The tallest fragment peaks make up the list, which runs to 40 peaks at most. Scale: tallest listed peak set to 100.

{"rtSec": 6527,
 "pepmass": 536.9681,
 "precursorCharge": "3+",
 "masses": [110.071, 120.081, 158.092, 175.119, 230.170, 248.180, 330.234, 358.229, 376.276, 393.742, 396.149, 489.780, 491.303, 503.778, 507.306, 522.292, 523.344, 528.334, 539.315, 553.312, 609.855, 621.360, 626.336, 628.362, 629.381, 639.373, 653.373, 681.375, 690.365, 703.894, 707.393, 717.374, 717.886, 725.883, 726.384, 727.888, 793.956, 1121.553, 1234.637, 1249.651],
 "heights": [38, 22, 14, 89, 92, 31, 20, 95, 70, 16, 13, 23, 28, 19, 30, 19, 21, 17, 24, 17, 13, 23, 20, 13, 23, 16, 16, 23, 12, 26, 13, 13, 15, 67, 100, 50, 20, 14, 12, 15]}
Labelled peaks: 175.119 y1, 626.336 y11++, 358.229 b1, 528.334 b3, 629.381 b4, 158.092 y1-NH3, 396.149 y3-NH3, 1121.553 y10-NH3, 1234.637 y11-NH3, 330.234 a1, 230.170 cleaved tag
Possible sequences:
  [TMT6plex]-QLGTVQQVISER with a sodium ion in place of a proton (+21.982 Da) (unlocalised) (confidence 35%)
Precursor neutral mass: 1607.882 Da

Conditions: Origin (species): Sus scrofa domesticus. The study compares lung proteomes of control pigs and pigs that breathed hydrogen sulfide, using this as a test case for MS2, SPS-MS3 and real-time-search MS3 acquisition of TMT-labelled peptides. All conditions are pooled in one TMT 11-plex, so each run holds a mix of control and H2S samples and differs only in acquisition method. Recorded for this sample: material: lung tissue; tmt mix: control and hydrogen sulfide inhalation lung samples; fraction: fraction 4. The proteins underwent trypsin digestion. Instrument: Orbitrap Fusion Lumos; fragmentation: HCD.